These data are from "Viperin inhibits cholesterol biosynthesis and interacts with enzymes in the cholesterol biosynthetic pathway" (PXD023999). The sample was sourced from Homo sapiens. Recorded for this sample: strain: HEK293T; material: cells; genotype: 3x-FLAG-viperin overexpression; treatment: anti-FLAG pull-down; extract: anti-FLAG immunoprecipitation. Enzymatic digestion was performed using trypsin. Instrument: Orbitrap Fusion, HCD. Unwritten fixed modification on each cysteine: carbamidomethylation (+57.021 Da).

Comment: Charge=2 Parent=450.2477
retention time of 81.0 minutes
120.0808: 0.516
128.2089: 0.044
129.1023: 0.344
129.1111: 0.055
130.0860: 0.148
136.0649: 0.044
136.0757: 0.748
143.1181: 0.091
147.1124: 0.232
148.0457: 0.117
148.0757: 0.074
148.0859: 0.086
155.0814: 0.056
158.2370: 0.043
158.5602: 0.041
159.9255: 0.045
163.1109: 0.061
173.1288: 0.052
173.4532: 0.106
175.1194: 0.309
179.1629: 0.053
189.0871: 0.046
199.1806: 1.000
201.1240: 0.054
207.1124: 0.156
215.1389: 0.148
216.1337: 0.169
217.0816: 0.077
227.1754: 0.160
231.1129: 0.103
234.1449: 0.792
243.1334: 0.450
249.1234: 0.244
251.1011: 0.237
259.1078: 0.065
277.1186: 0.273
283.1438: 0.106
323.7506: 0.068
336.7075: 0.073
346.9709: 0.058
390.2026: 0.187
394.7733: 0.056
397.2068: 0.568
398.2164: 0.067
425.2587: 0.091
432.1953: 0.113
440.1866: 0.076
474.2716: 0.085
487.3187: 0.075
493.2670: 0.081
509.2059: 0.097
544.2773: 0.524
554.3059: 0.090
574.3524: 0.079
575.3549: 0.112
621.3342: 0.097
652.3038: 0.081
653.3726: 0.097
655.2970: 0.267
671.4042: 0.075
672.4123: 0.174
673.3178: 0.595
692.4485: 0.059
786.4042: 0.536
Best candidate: ILEFYSK (99%)
Modified residues: none
Monoisotopic mass: 898.4800 Da
Precursor mass error: +0.9 ppm
Intensity explained: 67%
Bonds covered: 6 of 6
Protein match: Protein O-GlcNAcase (OGA, O60502)
Residues: 887-893
Taxon: Homo sapiens
Order not shown by the fragments: none
Annotated peaks: 120.0808 -> imm. F, 129.1023 -> y1-H2O+, 130.0860 -> y1-NH3+, 136.0757 -> imm. Y, 147.1124 -> y1+, 199.1806 -> a2+, 215.1389 -> internal-LE-CO, 216.1337 -> y2-H2O+, 227.1754 -> b2+, 234.1449 -> y2+, 243.1334 -> internal-LE, 249.1234 -> internal-EF-CO, 251.1011 -> internal-YS, 259.1078 -> internal-EF-H2O, 277.1186 -> internal-EF, 390.2026 -> internal-LEF, 397.2068 -> y3+, 544.2773 -> y4+, 673.3178 -> y5+, 786.4042 -> y6+